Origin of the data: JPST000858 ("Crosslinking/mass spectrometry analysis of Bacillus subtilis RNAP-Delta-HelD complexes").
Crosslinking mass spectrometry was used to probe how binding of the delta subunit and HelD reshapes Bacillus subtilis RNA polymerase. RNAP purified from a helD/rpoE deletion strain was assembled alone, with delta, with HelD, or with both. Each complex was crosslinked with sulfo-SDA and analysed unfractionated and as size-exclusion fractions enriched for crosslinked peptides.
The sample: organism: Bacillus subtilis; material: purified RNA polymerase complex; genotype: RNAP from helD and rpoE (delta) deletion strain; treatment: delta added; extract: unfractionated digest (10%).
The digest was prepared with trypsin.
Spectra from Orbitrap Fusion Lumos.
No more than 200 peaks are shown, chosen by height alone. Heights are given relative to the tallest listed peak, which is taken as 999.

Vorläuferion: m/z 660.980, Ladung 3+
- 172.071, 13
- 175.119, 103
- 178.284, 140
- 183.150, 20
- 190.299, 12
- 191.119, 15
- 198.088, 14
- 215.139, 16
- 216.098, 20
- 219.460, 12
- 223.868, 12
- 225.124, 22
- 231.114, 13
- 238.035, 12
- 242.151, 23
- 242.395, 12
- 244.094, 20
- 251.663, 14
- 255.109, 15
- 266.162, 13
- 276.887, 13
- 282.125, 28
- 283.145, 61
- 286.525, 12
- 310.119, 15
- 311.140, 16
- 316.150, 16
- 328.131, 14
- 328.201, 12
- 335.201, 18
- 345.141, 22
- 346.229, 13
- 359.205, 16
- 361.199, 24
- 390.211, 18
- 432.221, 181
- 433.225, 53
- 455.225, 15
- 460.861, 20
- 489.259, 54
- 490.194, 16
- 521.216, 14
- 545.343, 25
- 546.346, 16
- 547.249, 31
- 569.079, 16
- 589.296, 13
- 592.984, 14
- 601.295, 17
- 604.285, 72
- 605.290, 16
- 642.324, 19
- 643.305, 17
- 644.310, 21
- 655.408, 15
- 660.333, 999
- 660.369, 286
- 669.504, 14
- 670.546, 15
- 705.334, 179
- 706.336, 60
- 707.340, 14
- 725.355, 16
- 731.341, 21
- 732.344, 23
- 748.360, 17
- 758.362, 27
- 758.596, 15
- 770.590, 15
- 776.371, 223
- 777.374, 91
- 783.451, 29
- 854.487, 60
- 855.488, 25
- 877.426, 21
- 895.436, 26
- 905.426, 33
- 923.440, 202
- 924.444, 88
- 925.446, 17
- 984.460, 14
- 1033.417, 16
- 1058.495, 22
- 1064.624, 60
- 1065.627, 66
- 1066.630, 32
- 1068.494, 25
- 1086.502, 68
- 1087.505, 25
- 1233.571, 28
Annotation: 175.12 [y1 +R] | 361.20 [y2 +W] | 489.26 [y3 +Q] | 604.29 [y4 +D] | 705.33 [y5 +T] | 776.37 [y6 +A] | 923.44 [y7 +F] | 1086.50 [y8 +Y] | 1233.57 [y9 +F] | 242.15 [b2 +LQ] | 601.30 [b6] | 748.36 [b7 +F] | 895.44 [b8 +F] | 1058.50 [b9 +Y] | 758.36 [y6-H2O] | 905.43 [y7-H2O] | 1068.49 [y8-H2O] | 225.12 [b2-NH3] | 731.34 [b7-NH3] | 877.43 [b8-H2O] | 328.20 [a3] | 172.07 [int. NG] | 216.10 [int. DQ-CO] | 244.09 [int. DQ] | 283.15 [int. FY-CO] | 311.14 [int. FY] | 345.14 [int. TDQ] | 605.29 [y4 iso1] | 706.34 [y5 iso1] | 707.34 [y5 iso2] | 777.37 [y6 iso1] | 924.44 [y7 iso1] | 925.45 [y7 iso2] | 1087.51 [y8 iso1]
Top candidate: LQNGTSFFYFATDQWR (confident)
Modifications: none
Share of listed intensity explained: 39%
Cleavages seen: 11 of 15
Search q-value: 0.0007
Stretches of unproven order: L1-Q2, N3-S6